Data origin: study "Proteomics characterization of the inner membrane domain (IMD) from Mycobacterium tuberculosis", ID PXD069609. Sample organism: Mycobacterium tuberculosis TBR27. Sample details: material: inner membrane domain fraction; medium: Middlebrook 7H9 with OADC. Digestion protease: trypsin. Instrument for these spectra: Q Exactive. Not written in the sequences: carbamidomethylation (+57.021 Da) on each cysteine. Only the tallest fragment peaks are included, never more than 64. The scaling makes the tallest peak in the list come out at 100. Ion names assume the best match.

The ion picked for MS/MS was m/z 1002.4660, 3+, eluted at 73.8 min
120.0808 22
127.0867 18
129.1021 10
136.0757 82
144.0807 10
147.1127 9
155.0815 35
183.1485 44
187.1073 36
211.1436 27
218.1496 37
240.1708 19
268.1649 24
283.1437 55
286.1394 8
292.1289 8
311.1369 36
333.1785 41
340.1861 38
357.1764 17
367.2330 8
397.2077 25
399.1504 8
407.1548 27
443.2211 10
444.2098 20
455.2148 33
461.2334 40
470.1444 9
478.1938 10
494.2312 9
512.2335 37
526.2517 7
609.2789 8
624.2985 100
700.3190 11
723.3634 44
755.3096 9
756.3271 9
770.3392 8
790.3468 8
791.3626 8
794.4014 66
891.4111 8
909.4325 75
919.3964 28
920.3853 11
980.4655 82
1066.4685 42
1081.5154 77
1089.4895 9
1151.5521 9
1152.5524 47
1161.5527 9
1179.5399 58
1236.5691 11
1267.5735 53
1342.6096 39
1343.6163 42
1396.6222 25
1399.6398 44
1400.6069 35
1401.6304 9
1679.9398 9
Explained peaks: {"imm F": 120.0808, "int GP-CO": 127.0867, "y1-H2O": 129.1021, "imm Y": 136.0757, "y1": 147.1127, "int GP": 155.0815, "int PL-CO": 183.1485, "int PL": 211.1436, "y2": 218.1496, "int GPL": 268.1649, "a2": 283.1437, "int DAV": 286.1394, "int YQ": 292.1289, "b2": 311.1369, "y3": 333.1785, "int PLE": 340.1861, "int ADAV": 357.1764, "int GPLE": 397.2077, "int YQD": 407.1548, "y4-H2O": 443.2211, "y4-NH3": 444.2098, "y8^2+": 455.2148, "y4": 461.2334, "int YQDA": 478.1938, "int PLEDA": 526.2517, "y5": 624.2985, "b11^2+": 700.3190, "y6": 723.3634, "b6": 790.3468, "b6 iso1": 791.3626, "y7": 794.4014, "y8-H2O": 891.4111, "y8": 909.4325, "b7": 919.3964, "b7 iso1": 920.3853, "y9": 980.4655, "b8": 1066.4685, "y10": 1081.5154, "a9": 1151.5521, "y11": 1152.5524, "b9-H2O": 1161.5527, "b9": 1179.5399, "y12": 1267.5735, "b10": 1342.6096, "b10 iso1": 1343.6163, "y13": 1396.6222, "b11": 1399.6398}
Top candidate: YFVDQHEFLYGPLEDATADAVYQDAK
Assignment confidence: high, 99%
Not ruled out: none
Modifications: none | Elemental formula: C138H193N31O45 | Theoretical neutral mass: 3004.3767 Da | Mass error: -0.2 ppm | Protein match: Uncharacterized protein Rv2237 (Rv2237, P9WLH1) | Location: 99-124 | Precursor neutral mass: 3004.376 Da | Residues whose order the peaks leave open: Y1-F2, V3-H6, P12-L13